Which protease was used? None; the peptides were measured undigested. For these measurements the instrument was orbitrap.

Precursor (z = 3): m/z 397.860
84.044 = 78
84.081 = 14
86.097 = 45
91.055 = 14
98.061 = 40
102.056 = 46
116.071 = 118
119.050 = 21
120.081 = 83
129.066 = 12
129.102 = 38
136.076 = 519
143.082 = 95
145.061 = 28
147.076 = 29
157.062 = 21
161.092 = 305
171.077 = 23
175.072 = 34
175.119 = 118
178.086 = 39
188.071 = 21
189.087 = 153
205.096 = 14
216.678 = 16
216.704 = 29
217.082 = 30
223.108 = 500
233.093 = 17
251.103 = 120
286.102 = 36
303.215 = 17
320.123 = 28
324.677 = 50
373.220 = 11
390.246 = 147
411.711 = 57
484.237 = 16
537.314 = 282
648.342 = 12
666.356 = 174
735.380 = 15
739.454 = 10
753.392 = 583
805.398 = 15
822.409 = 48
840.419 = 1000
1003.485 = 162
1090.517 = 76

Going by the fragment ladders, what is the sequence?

Precursor record: m/z 397.860 | charge 3+ | neutral mass 1190.558 Da.

From a start of water plus a proton (19.018), the y ions read from the C-terminal end:
y1 175.119: +156.101 = R
y2 303.215: +128.096 = K
y3 390.246: +87.031 = S
y4 537.314: +147.068 = F
y5 666.356: +129.042 = E
y6 753.392: +87.036 = S
y7 840.419: +87.027 = S
y8 1003.485: +163.066 = Y
y9 1090.517: +87.032 = S
Final y -> MH+: 101.05 = T

This spectrum was matched to TSYSSEFSKR, which has a computed mass of 1190.557 Da.

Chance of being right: 99%
Fragment matches:
- 840.419: y7
- 753.392: y6
- 136.076: imm. Y
- 223.108: internal-SY-CO
- 161.092: a2
- 537.314: y4
- 666.356: y5
- 1003.485: y8
- 189.087: b2
- 390.246: y3
- 251.103: internal-SY
- 175.119: y1
- 120.081: imm. F
- 84.044: imm. E-H2O
- 1090.517: y9
- 411.711: y7-H2O++
- 324.677: y5-H2O++
- 822.409: y7-H2O
- 102.056: imm. E
- 175.072: internal-SS
- 217.082: internal-SE
- 147.076: internal-SS-CO
- 171.077: b2-H2O
- 157.062: internal-SS-H2O
- 233.093: internal-SY-H2O
- 303.215: y2
- 735.380: y6-H2O
- 84.081: imm. K-NH3
- 648.342: y5-H2O
- 373.220: y3-NH3